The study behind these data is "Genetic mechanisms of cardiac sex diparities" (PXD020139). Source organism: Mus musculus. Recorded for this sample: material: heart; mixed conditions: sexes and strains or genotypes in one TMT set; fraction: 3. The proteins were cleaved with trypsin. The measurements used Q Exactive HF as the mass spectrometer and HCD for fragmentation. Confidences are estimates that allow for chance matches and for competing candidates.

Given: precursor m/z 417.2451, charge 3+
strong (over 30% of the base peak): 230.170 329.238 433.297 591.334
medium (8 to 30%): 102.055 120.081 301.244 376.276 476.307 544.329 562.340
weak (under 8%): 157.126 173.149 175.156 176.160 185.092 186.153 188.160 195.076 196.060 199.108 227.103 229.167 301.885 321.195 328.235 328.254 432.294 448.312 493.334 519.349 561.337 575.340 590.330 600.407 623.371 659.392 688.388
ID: [+229.1629]-VFDPEGK[+229.1629]
Confidence: very strong, 99%
Monoisotopic mass: 1248.7120 Da | Mass error: +1.2 ppm | Share of listed intensity explained: 89% | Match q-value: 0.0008 | Protein match: Myosin regulatory light chain 2, ventricular/cardiac muscle isoform (Myl2, P51667) | Residues: 105-111 | Neutral mass: 1248.713 Da
Labelled peaks:
| m/z | ion |
|---|---|
| 102.055 | Imm-E |
| 120.081 | Imm-F |
| 199.108 | internal PE-CO |
| 227.103 | internal PE |
| 230.170 | cleaved tag |
| 301.244 | a1 |
| 321.195 | y4-H2O++ |
| 329.238 | b1 |
| 376.276 | y1 |
| 433.297 | y2 |
| 448.312 | a2 |
| 476.307 | b2 |
| 544.329 | y3-H2O |
| 562.340 | y3 |
| 591.334 | b3 |
| 659.392 | y4 |
| 688.388 | b4 |